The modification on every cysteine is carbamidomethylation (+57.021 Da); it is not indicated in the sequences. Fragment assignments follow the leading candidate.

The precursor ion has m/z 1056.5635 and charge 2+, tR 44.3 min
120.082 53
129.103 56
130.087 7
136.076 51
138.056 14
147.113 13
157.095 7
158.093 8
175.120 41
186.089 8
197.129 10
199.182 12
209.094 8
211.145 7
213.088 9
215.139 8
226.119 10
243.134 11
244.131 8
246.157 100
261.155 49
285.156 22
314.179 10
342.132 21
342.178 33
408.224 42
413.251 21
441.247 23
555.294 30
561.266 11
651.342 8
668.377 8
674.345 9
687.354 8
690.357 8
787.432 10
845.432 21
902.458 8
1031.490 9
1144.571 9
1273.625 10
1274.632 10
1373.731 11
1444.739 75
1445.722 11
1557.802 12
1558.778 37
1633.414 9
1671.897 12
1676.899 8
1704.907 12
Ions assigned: y1+ = 147.113, y2+ = 261.155, y3+ = 408.224, y4+ = 555.294, y12++ = 674.345, y14+ = 1558.778, y15+ = 1671.897, b2+ = 157.095, b3+ = 285.156, b4+ = 342.178, b5+ = 441.247, b7+ = 668.377, b13+ = 1274.632, b15+ = 1444.739, b16+ = 1557.802, b17+ = 1704.907, y1-NH3+ = 130.087, y2-NH3+ = 244.131, b7-NH3+ = 651.342, a2+ = 129.103, a5+ = 413.251, a17+ = 1676.899, int. GQ-CO = 158.093, int. GQ = 186.089, int. PL = 211.145, imm(F) = 120.082
Proposed peptide: VGQGVINPLSSEAVALFFNK and a sodium ion in place of a proton (+21.982 Da), position not fixed by the fragments (fairly high)
Observed mass: 2111.112 Da

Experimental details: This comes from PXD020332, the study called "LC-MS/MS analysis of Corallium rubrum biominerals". The biological material was derived from Corallium rubrum. Conditions of this sample: material: axial skeleton; extract: soluble organic matrix (acetic acid soluble); setting: aquarium-cultured colonies, 18 °C seawater. The protease here was trypsin. Which instrument? Q Exactive HF.